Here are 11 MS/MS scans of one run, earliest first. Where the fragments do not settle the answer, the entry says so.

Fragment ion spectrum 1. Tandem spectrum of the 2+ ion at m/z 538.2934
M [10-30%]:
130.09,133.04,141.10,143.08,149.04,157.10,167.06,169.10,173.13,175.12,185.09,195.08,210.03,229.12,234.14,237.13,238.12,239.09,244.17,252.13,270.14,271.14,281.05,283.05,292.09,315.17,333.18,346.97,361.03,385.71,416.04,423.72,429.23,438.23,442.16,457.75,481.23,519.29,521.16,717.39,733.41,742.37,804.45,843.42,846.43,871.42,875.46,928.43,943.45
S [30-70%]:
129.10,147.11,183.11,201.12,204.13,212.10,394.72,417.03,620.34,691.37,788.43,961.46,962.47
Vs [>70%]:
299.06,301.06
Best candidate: AAQAGSLEISK via the M+1 peak
Assignment confidence: leaning, 70%
Not ruled out: anything else [doubtful, 30%]
Neutral mass: 1074.572 Da (M+1 peak)
Matched peaks: y_1-H2O 129.10; y_1 147.11; y_1-NH3 130.09; y_8 804.45; y_7 733.41; b_2 143.08; y_9-H2O++ 457.75; b_3 271.14; y_2 234.14

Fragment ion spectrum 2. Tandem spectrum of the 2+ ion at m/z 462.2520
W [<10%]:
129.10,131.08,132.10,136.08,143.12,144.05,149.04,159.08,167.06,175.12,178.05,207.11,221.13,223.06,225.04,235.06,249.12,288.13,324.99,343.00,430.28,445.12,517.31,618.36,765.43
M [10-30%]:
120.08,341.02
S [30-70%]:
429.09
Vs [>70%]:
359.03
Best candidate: ASFTSGVVR
Assignment confidence: fairly confident, 95%
Source protein: Transducin-like enhancer protein 6 (TLE6, Q9H808) | Neutral mass: 922.489 Da
Matched peaks: immonium F 120.08; y_6 618.36; y_5 517.31; y_7 765.43; y_1 175.12; y_4 430.28; a_2 131.08; b_2 159.08; b_3-H2O 288.13

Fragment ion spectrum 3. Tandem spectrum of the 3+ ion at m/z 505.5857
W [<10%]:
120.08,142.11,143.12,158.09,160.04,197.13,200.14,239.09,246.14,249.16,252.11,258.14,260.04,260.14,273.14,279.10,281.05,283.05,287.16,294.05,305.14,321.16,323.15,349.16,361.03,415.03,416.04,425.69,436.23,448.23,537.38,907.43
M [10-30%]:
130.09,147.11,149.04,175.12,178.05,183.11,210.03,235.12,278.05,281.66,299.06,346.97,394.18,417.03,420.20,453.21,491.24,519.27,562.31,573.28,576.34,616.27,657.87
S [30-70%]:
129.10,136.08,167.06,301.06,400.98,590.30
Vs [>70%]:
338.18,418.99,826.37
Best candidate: VPHNAAVQ(-nh3)VYDYR
Assignment confidence: leaning, 75%
Not ruled out: anything else [doubtful, 25%]
Neutral mass: 1513.735 Da
Matched peaks: y_2 338.18; y_6 826.37; immonium Y 136.08; b_6 590.30; PHNAA internal 491.24; y_1 175.12; b_5 519.27; HNAA internal 394.18; y_4 616.27; y_3 453.21; PHNA internal 420.20; b_6-NH3 573.28; a_6 562.31; b_5++ 260.14; y_7-H2O 907.43; HNA internal 323.15; y_2-NH3 321.16; y_1-NH3 158.09; PHN internal 349.16; b_4 448.23; b_2 197.13

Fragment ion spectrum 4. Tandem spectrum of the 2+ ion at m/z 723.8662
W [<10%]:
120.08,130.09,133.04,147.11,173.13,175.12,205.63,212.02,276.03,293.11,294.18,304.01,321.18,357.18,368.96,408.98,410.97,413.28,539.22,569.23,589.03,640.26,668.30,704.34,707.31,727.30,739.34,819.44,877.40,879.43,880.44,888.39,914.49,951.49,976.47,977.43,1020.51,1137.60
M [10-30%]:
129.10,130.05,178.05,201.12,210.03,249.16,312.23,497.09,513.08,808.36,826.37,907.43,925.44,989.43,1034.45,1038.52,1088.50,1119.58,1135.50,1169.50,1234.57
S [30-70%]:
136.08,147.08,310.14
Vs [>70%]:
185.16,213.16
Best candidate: LVVTGSGEHASVYQ
Assignment confidence: confident, 99%
Source protein: Transducin-like enhancer protein 6 (TLE6, Q9H808) | Neutral mass: 1445.718 Da
Matched peaks: b_2 213.16; a_2 185.16; y_1 147.08; immonium Y 136.08; y_2 310.14; y_11 1135.50; y_1-NH3 130.05; y_12 1234.57; y_10 1034.45; VT internal 201.12; b_11 1038.52; b_12-H2O 1119.58; b_3 312.23; b_12 1137.60; y_6 704.34; VT-CO internal 173.13; b_11-H2O 1020.51; b_10 951.49; y_2-NH3 293.11; y_9 977.43; b_4 413.28

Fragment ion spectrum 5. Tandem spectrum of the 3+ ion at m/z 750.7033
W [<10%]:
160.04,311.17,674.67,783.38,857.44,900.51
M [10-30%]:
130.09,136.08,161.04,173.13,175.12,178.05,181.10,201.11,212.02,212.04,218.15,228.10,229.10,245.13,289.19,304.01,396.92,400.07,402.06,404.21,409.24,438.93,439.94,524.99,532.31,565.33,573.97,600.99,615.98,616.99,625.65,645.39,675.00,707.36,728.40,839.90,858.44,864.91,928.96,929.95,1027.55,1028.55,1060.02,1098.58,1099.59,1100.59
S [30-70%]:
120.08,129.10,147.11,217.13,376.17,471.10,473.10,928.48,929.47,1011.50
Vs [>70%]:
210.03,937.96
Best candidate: MPFPVNHGASSEDTLLKDAAK and a sodium ion in place of a proton (+21.982 Da), position not fixed by the fragments
Assignment confidence: fairly confident, 90%
Source protein: Ubiquitin carboxyl-terminal hydrolase isozyme L1 (UCHL1, P09936) | Neutral mass: 2249.088 Da
Matched peaks: y_18++ 937.96; b_3 376.17; immonium F 120.08; y_1 147.11; y_1-H2O 129.10; y_19++ 1011.50; y_20++ 1060.02; y_18+++ 625.65; b_2 229.10; y_1-NH3 130.09; y_3 289.19; a_2 201.11; y_4 404.21; y_19+++ M+1 675.00; y_18-H2O++ 928.96; y_6 645.39; y_2 218.15; y_5 532.31; y_16++ 839.90; y_19+++ 674.67; PVN internal 311.17

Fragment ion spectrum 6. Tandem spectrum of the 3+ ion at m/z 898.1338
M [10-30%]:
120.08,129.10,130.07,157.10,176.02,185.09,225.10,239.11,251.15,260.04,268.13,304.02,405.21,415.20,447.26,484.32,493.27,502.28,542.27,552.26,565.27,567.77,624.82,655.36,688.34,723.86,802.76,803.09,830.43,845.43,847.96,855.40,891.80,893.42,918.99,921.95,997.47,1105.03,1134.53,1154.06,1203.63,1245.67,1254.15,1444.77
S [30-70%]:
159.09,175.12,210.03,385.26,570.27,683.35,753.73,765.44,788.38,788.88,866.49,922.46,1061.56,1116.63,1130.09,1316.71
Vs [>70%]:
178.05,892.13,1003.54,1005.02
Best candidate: SPTFHLGDAAHLQAEIHTGSHVPLR via the M+1 peak
Assignment confidence: confident, 99%
Source protein: Zona pellucida sperm-binding protein 3 (ZP3, P21754) | Neutral mass: 2691.380 Da (M+1 peak)
Matched peaks: y_19++ 1005.02; y_9 1003.54; parent-NH3+++ 892.13; y_3 385.26; y_20++ 1061.56; y_8 866.49; y_21++ 1130.09; y_7 765.44; b_6 683.35; b_15++ M+1 788.88; b_5 570.27; y_1 175.12; b_15++ 788.38; y_12 1316.71; y_10 1116.63; parent-H2O+++ 891.80; y_17++ 918.99; y_13 1444.77; b_13++ 688.34; b_3-H2O 268.13; a_5 542.27; b_11++ 567.77; SH internal 225.10; y_11 1245.67; b_8 855.40; b_10 997.47; b_5-H2O 552.26; y_22+++ M+1 803.09; HL internal 251.15; b_14++ 723.86; y_15++ 847.96; y_9++ 502.28; a_2 157.10; b_22++ 1154.06; a_6 655.36; b_4-H2O 415.20; y_9-H2O++ 493.27; HT internal 239.11; b_2 185.09; y_22++ 1203.63; y_4 484.32; y_22+++ 802.76; y_23++ 1254.15; immonium F 120.08; b_11 1134.53

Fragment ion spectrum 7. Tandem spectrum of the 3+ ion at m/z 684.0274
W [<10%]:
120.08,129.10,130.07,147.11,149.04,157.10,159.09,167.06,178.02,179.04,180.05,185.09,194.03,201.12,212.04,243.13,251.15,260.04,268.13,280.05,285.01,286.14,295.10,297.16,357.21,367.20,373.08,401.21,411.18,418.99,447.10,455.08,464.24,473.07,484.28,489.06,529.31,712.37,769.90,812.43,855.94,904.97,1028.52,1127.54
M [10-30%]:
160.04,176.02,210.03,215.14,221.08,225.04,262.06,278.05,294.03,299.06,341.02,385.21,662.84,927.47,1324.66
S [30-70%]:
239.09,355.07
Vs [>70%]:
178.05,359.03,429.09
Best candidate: IEPSTVVPAQTPWDKPRE
Assignment confidence: fairly confident, 90%
Source protein: Presequence protease, mitochondrial (PITRM1, Q5JRX3) | Neutral mass: 2049.060 Da
Matched peaks: y_11++ 662.84; y_11 1324.66; a_2 215.14; y_7 927.47; y_12++ 712.37; b_2 243.13; y_4 529.31; immonium W 159.09; y_7++ 464.24; y_15++ 855.94; y_14++ 812.43; y_3 401.21; y_8 1028.52

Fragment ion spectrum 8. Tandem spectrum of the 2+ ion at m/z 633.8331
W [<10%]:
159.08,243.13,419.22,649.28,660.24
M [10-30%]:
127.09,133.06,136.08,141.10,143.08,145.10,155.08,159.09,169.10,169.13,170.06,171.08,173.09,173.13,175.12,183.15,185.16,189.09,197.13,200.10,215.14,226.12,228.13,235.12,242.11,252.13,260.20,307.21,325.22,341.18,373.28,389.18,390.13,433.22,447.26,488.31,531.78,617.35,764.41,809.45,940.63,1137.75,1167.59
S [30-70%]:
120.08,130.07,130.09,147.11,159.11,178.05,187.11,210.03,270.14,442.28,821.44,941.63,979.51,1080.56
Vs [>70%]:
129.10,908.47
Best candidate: VSTASGFEDLLK
Assignment confidence: confident, 99%
Source protein: NACHT, LRR and PYD domains-containing protein 11 (NLRP11, P59045) | Neutral mass: 1265.652 Da
Matched peaks: y_8 908.47; y_1-H2O 129.10; y_1 147.11; y_7 821.44; b_3-H2O 270.14; y_9 979.51; immonium F 120.08; y_1-NH3 130.09; a_2 159.11; y_10 1080.56; b_2 187.11; TA-CO internal 145.10; y_10-H2O++ 531.78; y_11 1167.59; TA internal 173.09; y_4 488.31; y_2 260.20; y_5 617.35; b_2-H2O 169.10; ST-H2O internal 171.08; y_3 373.28; b_4-H2O 341.18; ST internal 189.09; TA-H2O internal 155.08; y_6 764.41; AS internal 159.08

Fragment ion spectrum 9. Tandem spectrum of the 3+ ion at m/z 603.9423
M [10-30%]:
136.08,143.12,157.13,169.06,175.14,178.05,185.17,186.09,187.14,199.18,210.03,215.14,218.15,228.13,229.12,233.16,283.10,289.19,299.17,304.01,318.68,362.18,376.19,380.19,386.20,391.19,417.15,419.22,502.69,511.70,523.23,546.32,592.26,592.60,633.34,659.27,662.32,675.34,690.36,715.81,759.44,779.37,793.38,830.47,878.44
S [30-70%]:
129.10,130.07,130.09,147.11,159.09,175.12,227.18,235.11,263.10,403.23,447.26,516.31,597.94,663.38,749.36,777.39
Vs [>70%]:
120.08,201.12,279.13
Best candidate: ELHIFDNDLNGISER with a calcium ion in place of two protons (+37.947 Da) (unlocalised)
Assignment confidence: tentative, 40%
Not ruled out: anything else [tentative, 60%]
Neutral mass: 1808.805 Da
Matched peaks: immonium F 120.08; y_1 175.12; parent-H2O+++ 597.94; b_8-H2O++ 502.69; y_6 675.34; b_8++ 511.70; a_2 215.14; y_7-NH3++ 386.20; b_3-H2O 362.18; y_13+++ 523.23; y_3 391.19; b_3 380.19; y_11++ 659.27; y_12++ 715.81

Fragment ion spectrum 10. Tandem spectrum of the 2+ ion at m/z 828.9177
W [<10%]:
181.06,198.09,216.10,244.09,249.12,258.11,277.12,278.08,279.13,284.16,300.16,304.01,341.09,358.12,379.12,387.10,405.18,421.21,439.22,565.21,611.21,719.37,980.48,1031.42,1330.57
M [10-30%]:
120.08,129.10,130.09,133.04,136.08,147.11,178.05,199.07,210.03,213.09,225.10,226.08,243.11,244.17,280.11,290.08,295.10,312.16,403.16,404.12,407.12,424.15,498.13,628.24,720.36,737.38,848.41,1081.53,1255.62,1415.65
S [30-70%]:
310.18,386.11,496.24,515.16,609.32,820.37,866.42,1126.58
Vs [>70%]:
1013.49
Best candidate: GIHSAIDASQTPDVVF
Assignment confidence: tentative, 40%
Not ruled out: HIRVVC(cam)DGM(ox)DLTPK [doubtful, 5%]; anything else [tentative, 55%]
More than one sequence is compatible with the scan.
Neutral mass: 1655.821 Da
Matched peaks under the best match: b_15-H2O++ 737.38; immonium F 120.08; b_11 1081.53; b_10 980.48

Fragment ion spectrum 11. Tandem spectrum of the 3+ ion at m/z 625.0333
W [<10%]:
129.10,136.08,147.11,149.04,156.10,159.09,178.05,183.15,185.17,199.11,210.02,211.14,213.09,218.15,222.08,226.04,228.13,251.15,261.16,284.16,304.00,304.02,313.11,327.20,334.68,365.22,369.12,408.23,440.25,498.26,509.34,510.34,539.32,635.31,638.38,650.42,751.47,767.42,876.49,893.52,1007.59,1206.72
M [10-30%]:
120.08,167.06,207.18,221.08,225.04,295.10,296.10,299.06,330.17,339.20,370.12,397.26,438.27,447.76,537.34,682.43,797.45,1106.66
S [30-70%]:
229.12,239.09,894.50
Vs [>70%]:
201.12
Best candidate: DITPLQVVLPN(deam)TALHLK
Assignment confidence: confident, 99%
Source protein: Major vault protein (MVP, Q14764) | Neutral mass: 1872.078 Da
Matched peaks: a_2 201.12; y_8 894.50; b_2 229.12; y_8++ 447.76; PLQ internal 339.20; PLQV internal 438.27; y_7 797.45; y_6 682.43; b_3 330.17; PLQVV internal 537.34; y_10 1106.66; y_3 397.26; PL-CO internal 183.15; PN(deam)TALH internal 635.31; b_7 767.42; y_9 1007.59; y_8-H2O 876.49; QVV internal 327.20; y_1 147.11; PL internal 211.14; PN(deam) internal 213.09; TPLQ internal 440.25; y_1-H2O 129.10; QV internal 228.13; TP internal 199.11; PLQVVL internal 650.42; LH internal 251.15; PN(deam)TAL internal 498.26; y_4 510.34

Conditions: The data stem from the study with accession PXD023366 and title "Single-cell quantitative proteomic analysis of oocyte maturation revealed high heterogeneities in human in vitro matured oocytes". The origin of the sample is Homo sapiens. Single oocytes lysed in RapiGest, reduced with DTT, alkylated with iodoacetamide, digested with trypsin, desalted on StageTips; label-free LC-MS/MS on a Q Exactive HF. Conditions of this sample: material: oocyte (single cell); time: germinal vesicle stage; treatment: none (immature). enzyme=trypsin. The spectra come from Q Exactive HF, and fragmentation was by HCD.